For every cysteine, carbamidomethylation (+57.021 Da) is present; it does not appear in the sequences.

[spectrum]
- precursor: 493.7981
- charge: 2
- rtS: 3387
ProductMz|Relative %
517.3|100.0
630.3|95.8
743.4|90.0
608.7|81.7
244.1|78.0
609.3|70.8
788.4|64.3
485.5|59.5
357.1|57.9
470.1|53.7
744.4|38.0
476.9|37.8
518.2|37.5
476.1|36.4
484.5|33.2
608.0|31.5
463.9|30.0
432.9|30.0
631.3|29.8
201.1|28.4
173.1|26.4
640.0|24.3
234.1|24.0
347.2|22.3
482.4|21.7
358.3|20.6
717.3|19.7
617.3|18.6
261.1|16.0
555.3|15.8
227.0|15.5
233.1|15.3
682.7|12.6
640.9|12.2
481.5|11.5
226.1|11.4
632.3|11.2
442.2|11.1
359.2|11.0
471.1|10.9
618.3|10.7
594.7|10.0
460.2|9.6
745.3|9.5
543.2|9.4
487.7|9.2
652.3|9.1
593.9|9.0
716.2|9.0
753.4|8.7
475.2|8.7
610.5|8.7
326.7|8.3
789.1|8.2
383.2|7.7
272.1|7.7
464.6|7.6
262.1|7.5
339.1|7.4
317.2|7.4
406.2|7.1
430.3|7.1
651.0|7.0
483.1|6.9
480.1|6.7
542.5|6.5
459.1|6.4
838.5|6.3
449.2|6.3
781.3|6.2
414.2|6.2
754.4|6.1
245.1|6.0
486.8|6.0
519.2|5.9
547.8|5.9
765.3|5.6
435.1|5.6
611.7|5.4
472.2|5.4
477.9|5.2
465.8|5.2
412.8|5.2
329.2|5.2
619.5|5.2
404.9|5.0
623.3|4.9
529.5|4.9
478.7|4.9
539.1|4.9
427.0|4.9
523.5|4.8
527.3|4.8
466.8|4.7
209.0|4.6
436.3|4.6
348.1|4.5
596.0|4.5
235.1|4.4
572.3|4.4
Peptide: KVDSSLIPK
Conf.: 35%
Not ruled out: NELVALLSK (10%)
Explained peaks (top candidate): y2-18 at 226.1; y2-17 at 227.0; y2 at 244.1; y3 at 357.1; y3 13C at 358.3; b4 at 430.3; y4 at 470.1; y4 13C at 471.1; precursor-18(2+) at 484.5; b5 at 517.3; b5 13C at 518.2; b6 at 630.3; b6 13C at 631.3; b7 at 743.4; b7 13C at 744.4

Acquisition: Protein cleavage by trypsin. Which fragmentation method? CID. Low-resolution MS/MS; allow 0.5 m/z on fragment masses.